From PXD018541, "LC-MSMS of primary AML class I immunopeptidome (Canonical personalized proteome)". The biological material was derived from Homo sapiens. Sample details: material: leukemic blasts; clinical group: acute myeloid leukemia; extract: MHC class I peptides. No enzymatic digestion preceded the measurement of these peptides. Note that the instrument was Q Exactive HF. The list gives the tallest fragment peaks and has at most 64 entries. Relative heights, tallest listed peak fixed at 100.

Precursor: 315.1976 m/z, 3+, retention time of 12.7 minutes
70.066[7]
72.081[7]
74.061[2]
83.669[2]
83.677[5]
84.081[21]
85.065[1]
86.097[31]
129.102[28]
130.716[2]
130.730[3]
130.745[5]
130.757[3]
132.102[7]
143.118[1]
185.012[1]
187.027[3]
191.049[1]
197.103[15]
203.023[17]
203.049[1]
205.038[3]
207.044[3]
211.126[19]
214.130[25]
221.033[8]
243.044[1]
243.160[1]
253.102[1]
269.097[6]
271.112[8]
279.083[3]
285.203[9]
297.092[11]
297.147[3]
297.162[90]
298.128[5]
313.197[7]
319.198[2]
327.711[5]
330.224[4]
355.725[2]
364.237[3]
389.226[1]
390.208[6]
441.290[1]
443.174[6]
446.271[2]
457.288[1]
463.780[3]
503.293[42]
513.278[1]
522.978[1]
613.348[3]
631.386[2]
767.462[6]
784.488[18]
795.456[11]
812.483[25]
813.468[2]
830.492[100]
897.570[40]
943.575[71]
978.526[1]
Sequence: GRVKGRTGL
P(correct): 0.99
Mass error: -1.4 ppm | Share of listed intensity explained: 42% | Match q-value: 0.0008 | From protein: Nuclear pore membrane glycoprotein 210 (NUP210, Q8TEM1) | Taxon: Homo sapiens | Observed mass: 942.571 Da | Stretches of unproven order: G1-R2, T7-G8
Ion assignments:
72.08 → immonium V
74.06 → immonium T
84.08 → immonium K-NH3
86.10 → immonium L/I
132.10 → y1
197.10 → b2-NH3
214.13 → b2
285.20 → a3
313.20 → b3
319.20 → b6-NH3++
327.71 → b6++
441.29 → b4
446.27 → y4
503.29 → y5
631.39 → y6
784.49 → a8
795.46 → b8-NH3
812.48 → b8
943.58 → p